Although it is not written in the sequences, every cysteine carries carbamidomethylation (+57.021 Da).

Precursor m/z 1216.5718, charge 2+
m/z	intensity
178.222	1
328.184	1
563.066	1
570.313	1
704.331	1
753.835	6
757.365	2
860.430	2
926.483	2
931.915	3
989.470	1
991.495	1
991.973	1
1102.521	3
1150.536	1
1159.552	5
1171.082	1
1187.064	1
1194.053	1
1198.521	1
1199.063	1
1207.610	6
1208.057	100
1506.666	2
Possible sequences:
1) VEVIELQDVECEERPRGSSSN (90%)
Chemical formula: C98H162N30O40S
Calculated monoisotopic mass: 2431.1285 Da
Error: +0.2 ppm
Explained peaks:
y7: 704.33
y8: 860.43
y9: 989.47
y13: 1506.67
y13++: 753.84
y16++: 931.92
y19++: 1102.52
b3: 328.18
b5: 570.31
b8: 926.48
b16++: 991.50
b20++: 1150.54
p-NH3++: 1208.06

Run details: Conditions of this sample: run type: standard. Frag. method: HCD. No biological sample was used; the peptides were synthesised.